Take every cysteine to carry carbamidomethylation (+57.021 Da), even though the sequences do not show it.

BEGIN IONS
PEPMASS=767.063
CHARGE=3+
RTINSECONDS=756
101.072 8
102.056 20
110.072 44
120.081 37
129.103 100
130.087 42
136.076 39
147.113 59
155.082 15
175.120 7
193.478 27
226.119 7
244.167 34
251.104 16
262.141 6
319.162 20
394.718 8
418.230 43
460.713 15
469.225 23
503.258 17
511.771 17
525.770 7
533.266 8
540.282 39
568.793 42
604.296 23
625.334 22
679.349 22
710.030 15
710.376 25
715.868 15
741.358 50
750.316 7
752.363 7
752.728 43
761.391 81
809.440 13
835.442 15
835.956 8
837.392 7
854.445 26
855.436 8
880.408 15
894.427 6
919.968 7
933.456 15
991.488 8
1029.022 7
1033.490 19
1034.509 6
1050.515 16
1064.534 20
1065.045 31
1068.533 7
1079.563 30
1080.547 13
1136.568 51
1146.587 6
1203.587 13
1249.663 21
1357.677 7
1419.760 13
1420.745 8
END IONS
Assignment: [Carbamyl]-KAEEEHLGILGPQLHADVGDK (confidence 0.99)
PTMs: carbamylation on the N-terminus | Molecular formula: C99H159N29O34 | Calculated mass: 2298.1604 Da | Share of listed intensity explained: 70% | Bond coverage: 16 of 20 | From protein: Ceruloplasmin (CP, P00450) | Observed mass: 2298.167 Da
Ions assigned: 129.103 is y1-H2O | 761.391 is prec-NH3(3+) | 147.113 is y1 | 1136.568 is y11 | 741.358 is y7 | 110.072 is H immonium | 418.230 is y4 | 568.793 is y11(2+) | 130.087 is y1-NH3 | 540.282 is y10(2+) | 1079.563 is y10 | 854.445 is y8 | 710.376 is y14(2+) | 604.296 is y6 | 469.225 is b8(2+) | 625.334 is y12(2+) | 1249.663 is y12 | 319.162 is y3 | 1064.534 is y20(2+) | 102.056 is E immonium | 1033.490 is b9-NH3 | 1050.515 is b9 | 710.030 is y20(3+) | 835.442 is y16(2+) | 155.082 is internal GP | 460.713 is b8-NH3(2+) | 880.408 is b7 | 1203.587 is b11-NH3 | 1419.760 is y14 | 533.266 is y5 | 101.072 is Q immonium | 226.119 is b2-NH3 | 1068.533 is b20-NH3(2+) | 525.770 is b9(2+) | 750.316 is b6-NH3 | 1029.022 is y19(2+) | 262.141 is y2 | 1146.587 is b10-NH3

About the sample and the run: Taxonomy: Homo sapiens. Peptides were generated by digestion with trypsin. Peptides were fragmented with HCD.